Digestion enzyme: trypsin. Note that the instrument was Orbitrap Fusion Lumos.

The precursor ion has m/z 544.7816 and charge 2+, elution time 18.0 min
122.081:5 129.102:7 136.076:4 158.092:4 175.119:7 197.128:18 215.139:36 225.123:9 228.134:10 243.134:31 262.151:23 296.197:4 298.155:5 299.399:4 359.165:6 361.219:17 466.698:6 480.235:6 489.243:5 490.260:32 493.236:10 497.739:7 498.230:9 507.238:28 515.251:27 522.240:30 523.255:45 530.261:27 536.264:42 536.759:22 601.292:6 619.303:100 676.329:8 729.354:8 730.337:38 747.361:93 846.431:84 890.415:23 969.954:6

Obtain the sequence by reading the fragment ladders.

The uncharged mass of the precursor at m/z 544.7816 (2+) is 1087.549 Da.

y series (read from the C-terminus; start 19.018, water plus a proton):
y1 175.119: +156.101 = R
y2 262.151: +87.032 = S
y3 361.219: +99.068 = V
y4 490.260: +129.041 = E
y5 619.303: +129.043 = E
y6 747.361: +128.058 = Q
y7 846.431: +99.070 = V
MH+ minus the last y ion: 242.12 = a gap that may be E + L/I, or K + N (this step gives no order)

These steps get as far as [242.12 Da]VQEEVSR, leaving the gaps open.

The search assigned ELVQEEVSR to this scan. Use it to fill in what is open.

- EL: calculated 242.127, observed 242.12
The whole peptide comes to 1087.551 Da, against 1087.549 measured.

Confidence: 0.99
Fragment assignments: 158.092 -> y1-NH3, 175.119 -> y1, 215.139 -> a2, 225.123 -> b2-H2O, 228.134 -> int. VQ, 243.134 -> b2, 262.151 -> y2, 361.219 -> y3, 490.260 -> y4, 536.264 -> p-NH3²⁺, 601.292 -> y5-H2O, 619.303 -> y5, 729.354 -> y6-H2O, 730.337 -> y6-NH3, 747.361 -> y6, 846.431 -> y7